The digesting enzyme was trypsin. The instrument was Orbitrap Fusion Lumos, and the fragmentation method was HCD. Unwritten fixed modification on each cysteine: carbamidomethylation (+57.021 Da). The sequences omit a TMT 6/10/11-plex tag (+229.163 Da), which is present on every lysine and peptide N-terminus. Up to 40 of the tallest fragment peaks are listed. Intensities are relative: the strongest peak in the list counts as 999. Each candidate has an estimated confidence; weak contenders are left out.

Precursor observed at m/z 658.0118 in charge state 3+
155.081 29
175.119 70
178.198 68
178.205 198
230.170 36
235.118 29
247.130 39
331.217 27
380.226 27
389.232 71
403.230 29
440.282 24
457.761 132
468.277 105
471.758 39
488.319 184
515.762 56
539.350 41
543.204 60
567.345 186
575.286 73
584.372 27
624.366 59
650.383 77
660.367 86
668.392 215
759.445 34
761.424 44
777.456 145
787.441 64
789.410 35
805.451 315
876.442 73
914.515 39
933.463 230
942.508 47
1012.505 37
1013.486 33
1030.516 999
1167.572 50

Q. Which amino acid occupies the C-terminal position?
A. Arginine [R].

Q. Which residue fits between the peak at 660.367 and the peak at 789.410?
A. Spacing 129.043 -> glutamate (E), residue mass 129.043.

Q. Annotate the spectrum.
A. internal-PG (155.081) | y(1) (175.119) | tag ion (230.170) | internal-HP (235.118) | b(1) (331.217) | b(5)^2 (403.230) | a(2) (440.282) | b(2) (468.277) | b(6)^2 (471.758) | y(4) (488.319) | y(10)^2 (515.762) | a(3) (539.350) | internal-PGSEGD (543.204) | b(3) (567.345) | y(11)-18^2 (575.286) | b(4)-18 (650.383) | y(6) (660.367) | b(4) (668.392) | a(5) (777.456) | b(5)-18 (787.441) | y(7) (789.410) | b(5) (805.451) | y(8) (876.442) | a(6) (914.515) | y(9) (933.463) | b(6) (942.508) | y(10)-18 (1012.505) | y(10)-17 (1013.486) | y(10) (1030.516) | y(11) (1167.572)

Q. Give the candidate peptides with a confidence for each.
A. THVTHHPGSEGDVTLR
Certainty: very strong
Other contenders: none

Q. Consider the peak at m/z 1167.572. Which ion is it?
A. m/z 1167.572: y(11), the last 11 residues (HPGSEGDVTLR), charge 1+.

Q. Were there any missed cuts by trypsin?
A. No missed cleavages.

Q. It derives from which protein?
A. H-2 class I histocompatibility antigen, Q10 alpha chain (H2-Q10, P01898), residues 211 to 226.